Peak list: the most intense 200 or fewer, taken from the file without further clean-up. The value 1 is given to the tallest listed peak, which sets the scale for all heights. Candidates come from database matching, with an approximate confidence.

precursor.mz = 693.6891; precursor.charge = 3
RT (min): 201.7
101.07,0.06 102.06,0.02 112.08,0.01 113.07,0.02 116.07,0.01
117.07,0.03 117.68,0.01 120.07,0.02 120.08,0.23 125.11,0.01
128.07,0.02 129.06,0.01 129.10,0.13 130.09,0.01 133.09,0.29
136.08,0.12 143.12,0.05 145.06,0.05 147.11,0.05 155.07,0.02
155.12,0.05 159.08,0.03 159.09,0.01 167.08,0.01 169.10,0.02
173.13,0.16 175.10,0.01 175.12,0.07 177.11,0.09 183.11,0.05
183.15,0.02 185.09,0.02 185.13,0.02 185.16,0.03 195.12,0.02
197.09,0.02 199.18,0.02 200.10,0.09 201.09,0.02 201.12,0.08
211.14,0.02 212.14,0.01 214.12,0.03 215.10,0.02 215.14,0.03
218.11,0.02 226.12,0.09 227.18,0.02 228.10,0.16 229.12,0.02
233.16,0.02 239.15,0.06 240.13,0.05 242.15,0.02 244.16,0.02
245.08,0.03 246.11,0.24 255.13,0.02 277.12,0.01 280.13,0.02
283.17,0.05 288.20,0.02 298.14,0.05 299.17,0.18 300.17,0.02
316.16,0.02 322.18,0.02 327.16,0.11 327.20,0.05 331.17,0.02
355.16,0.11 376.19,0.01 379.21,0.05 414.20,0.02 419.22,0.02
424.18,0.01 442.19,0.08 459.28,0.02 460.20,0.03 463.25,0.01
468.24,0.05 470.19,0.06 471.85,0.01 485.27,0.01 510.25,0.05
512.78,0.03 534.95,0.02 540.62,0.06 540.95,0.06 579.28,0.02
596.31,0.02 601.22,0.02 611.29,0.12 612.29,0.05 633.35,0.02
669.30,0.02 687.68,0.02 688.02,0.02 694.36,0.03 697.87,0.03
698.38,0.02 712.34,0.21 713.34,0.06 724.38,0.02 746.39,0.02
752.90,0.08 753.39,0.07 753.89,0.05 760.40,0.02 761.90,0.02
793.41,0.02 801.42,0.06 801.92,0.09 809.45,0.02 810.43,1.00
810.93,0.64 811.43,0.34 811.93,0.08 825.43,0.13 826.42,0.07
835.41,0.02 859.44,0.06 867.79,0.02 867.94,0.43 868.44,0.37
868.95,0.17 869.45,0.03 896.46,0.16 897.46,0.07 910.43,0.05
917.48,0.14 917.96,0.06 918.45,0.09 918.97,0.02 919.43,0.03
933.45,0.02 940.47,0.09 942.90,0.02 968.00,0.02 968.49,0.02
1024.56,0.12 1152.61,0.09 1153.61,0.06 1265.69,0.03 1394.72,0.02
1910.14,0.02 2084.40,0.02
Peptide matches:
#1 SGTVDPQELQKALTTMGFR (confident)
Mods: none; Precursor mass error: -0.6 ppm; Matched intensity: 68%; From protein: Sorcin (SRI, P30626); Precursor neutral mass: 2078.045 Da; Residues the ladder does not order: S1-G2
Peak identities: 175.12 is y1 +R; 322.18 is y2 +F; 379.21 is y3 +G; 510.25 is y4 +M; 611.29 is y5 +T; 712.34 is y6 +T; 825.43 is y7 +L; 896.46 is y8 +A; 1024.56 is y9 +K; 512.78 is y9^2; 1152.61 is y10 +Q; 1265.69 is y11 +L; 633.35 is y11^2; 697.87 is y12^2 +E; 761.90 is y13^2 +Q; 810.43 is y14^2 +P; 867.94 is y15^2 +D; 917.48 is y16^2 +V; 968.00 is y17^2 +T; 145.06 is b2 +SG; 246.11 is b3 +T; 460.20 is b5 +VD; 752.90 is y13-18^2; 801.42 is y14-18^2; 801.92 is y14-17^2; 859.44 is y15-17^2; 228.10 is b3-18; 327.16 is b4-18; 442.19 is b5-18; 117.07 is a2; 218.11 is a3; 687.68 is p-18^3; 159.08 is int(GT); 173.13 is int(TV-28); 183.11 is int(TV-18); 185.13 is int(AL); 201.12 is int(TV); 215.10 is int(VD); 215.14 is int(LT); 226.12 is int(PQ); 242.15 is int(LQ); 355.16 is int(PQE); 468.24 is int(PQEL); 470.19 is int(DPQE); 101.07 is immonium Q; 102.06 is immonium E; 120.08 is immonium F; 688.02 is p-18^3 isotope; 753.39 is y13-18^2 isotope; 753.89 is y13-18^2 2nd isotope; 810.93 is y14^2 isotope; 811.43 is y14^2 2nd isotope; 811.93 is y14^2 3rd isotope; 868.44 is y15^2 isotope; 868.95 is y15^2 2nd isotope; 869.45 is y15^2 3rd isotope; 1153.61 is y10 isotope

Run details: Species: Homo sapiens. The sample: material: colorectal tissue, microdissected cells (FFPE); clinical group: cancer. enzyme=trypsin. For these spectra the fragmentation method was HCD.